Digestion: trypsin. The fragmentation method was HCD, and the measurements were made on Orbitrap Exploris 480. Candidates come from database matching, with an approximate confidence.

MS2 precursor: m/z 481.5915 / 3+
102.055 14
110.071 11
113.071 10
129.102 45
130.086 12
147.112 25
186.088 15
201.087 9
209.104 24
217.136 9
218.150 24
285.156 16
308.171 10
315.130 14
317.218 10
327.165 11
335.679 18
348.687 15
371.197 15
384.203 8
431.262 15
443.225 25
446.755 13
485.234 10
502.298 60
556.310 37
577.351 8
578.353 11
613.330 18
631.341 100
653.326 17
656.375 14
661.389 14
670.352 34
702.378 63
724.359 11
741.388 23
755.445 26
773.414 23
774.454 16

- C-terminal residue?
  Lysine, K.

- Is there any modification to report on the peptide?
  No modifications to list.

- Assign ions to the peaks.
  147.11  y1
218.15  y2
317.22  y3
431.26  y4
502.30  y5
631.34  y6
702.38  y7
773.41  y8
443.23  b4
556.31  b5
670.35  b6
335.68  b6²⁺
741.39  b7
371.20  b7²⁺
129.10  y1-H2O
130.09  y1-NH3
613.33  y6-H2O
113.07  b2-H2O²⁺
653.33  b6-NH3
327.17  b6-NH3²⁺
724.36  b7-NH3
186.09  internal NA
201.09  internal EA
285.16  internal ANV
315.13  internal EAN
102.06  imm E

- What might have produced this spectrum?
  NKEALNAAEANVAK
Estimated probability: 99%